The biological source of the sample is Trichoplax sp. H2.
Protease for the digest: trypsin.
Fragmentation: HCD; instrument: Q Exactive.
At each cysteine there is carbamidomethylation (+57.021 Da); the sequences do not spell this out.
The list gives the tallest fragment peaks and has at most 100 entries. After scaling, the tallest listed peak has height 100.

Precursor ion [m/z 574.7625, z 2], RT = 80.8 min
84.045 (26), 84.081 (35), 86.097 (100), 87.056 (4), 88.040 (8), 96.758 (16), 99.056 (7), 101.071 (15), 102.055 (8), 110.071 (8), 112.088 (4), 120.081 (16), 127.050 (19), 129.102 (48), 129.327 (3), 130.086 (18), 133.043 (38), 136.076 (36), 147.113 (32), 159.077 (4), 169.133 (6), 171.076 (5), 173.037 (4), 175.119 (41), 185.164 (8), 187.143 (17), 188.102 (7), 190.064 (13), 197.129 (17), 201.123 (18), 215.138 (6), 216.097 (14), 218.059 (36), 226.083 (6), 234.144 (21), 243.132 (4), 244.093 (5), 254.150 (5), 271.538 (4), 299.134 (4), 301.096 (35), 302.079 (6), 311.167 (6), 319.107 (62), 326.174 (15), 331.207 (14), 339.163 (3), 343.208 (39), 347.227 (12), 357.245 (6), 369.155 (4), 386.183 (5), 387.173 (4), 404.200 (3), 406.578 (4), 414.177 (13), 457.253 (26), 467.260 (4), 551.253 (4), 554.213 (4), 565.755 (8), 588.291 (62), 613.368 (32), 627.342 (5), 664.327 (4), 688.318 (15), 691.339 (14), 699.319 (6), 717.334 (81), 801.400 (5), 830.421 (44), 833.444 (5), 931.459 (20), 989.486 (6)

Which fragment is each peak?
175.12: y1+ +R; 343.21: y3+ +PA; 457.25: y4+ +N; 588.29: y5+ +M; 717.33: y6+ +E; 830.42: y7+ +L; 931.46: y8+ +T; 218.06: b2+ +CG; 319.11: b3+ +T; 699.32: y6-H2O+; 301.10: b3-H2O+; 414.18: b4-H2O+; 133.04: a1+; 190.06: a2+; 565.76: p-H2O++; 159.08: internal-GT; 187.14: internal-TL-CO; 197.13: internal-TL-H2O; 215.14: internal-TL; 243.13: internal-LE; 84.05: imm. E-H2O; 86.10: imm. L/I; 87.06: imm. N; 102.06: imm. E; 112.09: imm. R-NH3

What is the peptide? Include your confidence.
CGTLEMNPAR
Assignment confidence: 99%

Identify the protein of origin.
UTP--glucose-1-phosphate uridylyltransferase (TRIADDRAFT_32175, B3SAK4, Trichoplax adhaerens), residues 400 to 409.

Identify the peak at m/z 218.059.
The ion observed at m/z 218.059 is b2+. It represents the first 2 residues (CG), charge 1+.

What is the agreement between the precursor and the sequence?
-0.8 ppm, based on a calculated m/z of 574.7630.